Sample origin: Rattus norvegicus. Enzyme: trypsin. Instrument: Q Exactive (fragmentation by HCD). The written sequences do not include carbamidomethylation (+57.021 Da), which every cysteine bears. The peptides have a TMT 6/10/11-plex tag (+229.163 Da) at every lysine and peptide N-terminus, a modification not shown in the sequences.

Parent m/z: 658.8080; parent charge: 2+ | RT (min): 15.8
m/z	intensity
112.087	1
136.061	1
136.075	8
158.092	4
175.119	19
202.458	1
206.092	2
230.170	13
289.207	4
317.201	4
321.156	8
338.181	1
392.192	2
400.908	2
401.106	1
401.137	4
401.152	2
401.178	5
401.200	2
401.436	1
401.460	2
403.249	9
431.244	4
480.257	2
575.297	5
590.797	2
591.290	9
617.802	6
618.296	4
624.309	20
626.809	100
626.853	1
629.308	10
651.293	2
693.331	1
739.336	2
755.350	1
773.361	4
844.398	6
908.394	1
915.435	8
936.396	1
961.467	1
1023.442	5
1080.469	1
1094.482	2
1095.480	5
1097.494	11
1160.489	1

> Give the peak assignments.
  112.09 imm. R-NH3
  136.08 imm. Y
  158.09 y1-NH3
  175.12 y1
  230.17 whole tag
  289.21 a1
  317.20 b1
  321.16 y2-NH3
  338.18 y2
  392.19 y3-NH3
  403.25 a2
  431.24 b2
  480.26 y4
  624.31 y6
  626.81 precursor-CH4SO++
  629.31 b4-CH4SO
  739.34 y7
  773.36 b6-CH4SO
  844.40 b7-CH4SO
  908.39 b7
  915.44 b8-CH4SO

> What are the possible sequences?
{"SNM[Oxidation]DGSAAYR": "confident, 99%"}

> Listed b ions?
b1, b2 and b7.

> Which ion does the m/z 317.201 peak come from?
That's b1 at m/z 317.201, in other words the first residue (S), charge 1+.

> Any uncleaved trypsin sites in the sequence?
No, none.

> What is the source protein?
Sortilin-related receptor (Sorl1, P0DSP1), residues 905 to 914.